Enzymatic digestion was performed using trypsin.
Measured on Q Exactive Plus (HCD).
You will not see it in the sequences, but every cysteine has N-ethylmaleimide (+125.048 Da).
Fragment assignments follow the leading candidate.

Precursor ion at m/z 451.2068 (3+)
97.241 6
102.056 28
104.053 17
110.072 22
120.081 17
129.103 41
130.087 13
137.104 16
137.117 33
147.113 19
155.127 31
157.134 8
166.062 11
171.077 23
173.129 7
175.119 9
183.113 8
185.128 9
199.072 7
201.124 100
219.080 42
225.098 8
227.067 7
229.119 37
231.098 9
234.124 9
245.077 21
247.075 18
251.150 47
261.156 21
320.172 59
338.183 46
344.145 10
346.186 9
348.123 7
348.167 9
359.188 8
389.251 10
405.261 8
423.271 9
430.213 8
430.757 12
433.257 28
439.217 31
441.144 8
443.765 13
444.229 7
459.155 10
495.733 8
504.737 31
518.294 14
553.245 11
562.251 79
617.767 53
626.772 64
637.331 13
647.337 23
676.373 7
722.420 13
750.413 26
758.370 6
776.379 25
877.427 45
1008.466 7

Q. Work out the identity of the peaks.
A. 102.056 = Imm-E, 104.053 = Imm-M, 129.103 = y1-18, 130.087 = y1-17, 147.113 = y1, 201.124 = a2, 219.080 = int(DM-28), 227.067 = int(ED-18), 229.119 = b2, 231.098 = int(TE), 245.077 = int(ED), 247.075 = int(DM), 261.156 = y2, 344.145 = b3, 348.123 = int(DMT), 389.251 = y3, 430.213 = y7-18^2, 439.217 = y7^2, 495.733 = y8-18^2, 504.737 = y8^2, 518.294 = y4, 553.245 = y9-18^2, 562.251 = y9^2, 617.767 = y10-18^2, 626.772 = y10^2, 647.337 = y5, 758.370 = y6-18, 776.379 = y6, 877.427 = y7, 1008.466 = y8

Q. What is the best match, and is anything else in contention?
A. VEDMTEEQ(deam)KNK, 99%

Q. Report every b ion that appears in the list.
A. b2 and b3.